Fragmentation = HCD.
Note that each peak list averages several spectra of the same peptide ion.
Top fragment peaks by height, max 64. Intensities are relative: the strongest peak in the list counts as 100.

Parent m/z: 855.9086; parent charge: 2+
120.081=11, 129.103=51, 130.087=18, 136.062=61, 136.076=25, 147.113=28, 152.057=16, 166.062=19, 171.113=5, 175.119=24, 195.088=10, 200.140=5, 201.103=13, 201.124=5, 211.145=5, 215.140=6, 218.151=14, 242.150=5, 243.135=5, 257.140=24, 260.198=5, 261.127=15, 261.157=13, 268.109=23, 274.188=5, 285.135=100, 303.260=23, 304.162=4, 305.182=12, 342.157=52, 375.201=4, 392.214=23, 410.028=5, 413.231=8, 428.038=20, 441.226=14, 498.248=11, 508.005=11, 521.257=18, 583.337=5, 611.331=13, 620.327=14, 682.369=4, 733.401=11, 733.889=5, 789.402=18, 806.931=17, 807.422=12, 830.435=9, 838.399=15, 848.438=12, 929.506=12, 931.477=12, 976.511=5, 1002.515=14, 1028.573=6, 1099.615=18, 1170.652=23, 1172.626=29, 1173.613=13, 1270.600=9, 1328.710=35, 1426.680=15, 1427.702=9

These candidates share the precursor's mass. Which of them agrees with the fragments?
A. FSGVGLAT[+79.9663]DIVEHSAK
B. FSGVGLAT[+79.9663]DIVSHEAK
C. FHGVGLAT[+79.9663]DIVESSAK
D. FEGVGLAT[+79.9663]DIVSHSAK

Option C, FHGVGLAT[+79.9663]DIVESSAK. Matched b and y ions per candidate: 3 for A, 2 for B, 15 for C and 3 for D.

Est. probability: 0.99
Annotated peaks: {"y(1)": 147.113, "y(2)": 218.151, "y(3)": 305.182, "y(4)": 392.214, "y(5)": 521.257, "y(6)": 620.327, "y(8)": 848.438, "y(12)": 1270.600, "y(14)": 1426.680, "b(2)": 285.135, "b(3)": 342.157, "b(4)": 441.226, "b(5)": 498.248, "b(6)": 611.331, "b(7)": 682.369, "y(1)-H2O": 129.103, "y(1)-NH3": 130.087, "y(2)-H2O": 200.140, "y(2)-NH3": 201.124, "y(8)-H2O": 830.435, "y(9)-H3PO4": 931.477, "y(10)-H3PO4": 1002.515, "y(12)-H3PO4": 1172.626, "y(14)-H3PO4": 1328.710, "a(2)": 257.140, "a(4)": 413.231, "a(6)": 583.337, "int(GL)": 171.113, "int(HG)": 195.088, "int(GLA)": 242.150, "immonium F": 120.081, "y(12)-H3PO4+i": 1173.613, "y(14)+i": 1427.702}